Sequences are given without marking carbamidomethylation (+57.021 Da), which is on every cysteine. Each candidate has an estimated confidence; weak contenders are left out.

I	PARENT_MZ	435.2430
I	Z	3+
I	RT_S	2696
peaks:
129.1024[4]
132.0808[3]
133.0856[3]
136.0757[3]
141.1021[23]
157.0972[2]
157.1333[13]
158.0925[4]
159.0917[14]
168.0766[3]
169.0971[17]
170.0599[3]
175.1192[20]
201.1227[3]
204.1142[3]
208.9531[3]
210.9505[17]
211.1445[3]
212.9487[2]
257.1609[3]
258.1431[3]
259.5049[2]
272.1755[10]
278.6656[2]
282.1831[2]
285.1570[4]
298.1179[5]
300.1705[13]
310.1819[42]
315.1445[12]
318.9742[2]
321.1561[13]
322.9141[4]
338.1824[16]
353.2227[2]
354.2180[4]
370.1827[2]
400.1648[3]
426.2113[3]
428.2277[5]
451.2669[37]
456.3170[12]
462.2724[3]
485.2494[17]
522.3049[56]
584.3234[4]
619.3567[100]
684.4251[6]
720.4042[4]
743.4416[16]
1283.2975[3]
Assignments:
y1 +R	175.1192
y2 +Y	338.1824
y3 +I	451.2669
y4 +A	522.3049
y5 +P	619.3567
y5^2+	310.1819
y6 +T	720.4042
b2 +LW	300.1705
b3 +Q	428.2277
b4 +G	485.2494
b5 +V	584.3234
y1-NH3	158.0925
y2-NH3	321.1561
a2	272.1755
internal GV-CO	129.1024
internal PA-CO	141.1021
internal GV	157.0972
internal PA	169.0971
internal VT	201.1227
internal GVT	258.1431
internal PAI	282.1831
internal QGV	285.1570
internal WQ	315.1445
Y immonium	136.0757
W immonium	159.0917
Peptide: LWQGVTPAIYR
Probability correct: 99%
Modifications: none; Elemental formula: C62H94N16O15; Monoisotopic mass: 1302.7085 Da; Precursor error: -1.0 ppm; Intensity explained: 77%; Residues the ladder does not order: L1-W2

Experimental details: Sample organism: Homo sapiens. Digested with trypsin. The experiment used HCD for fragmentation.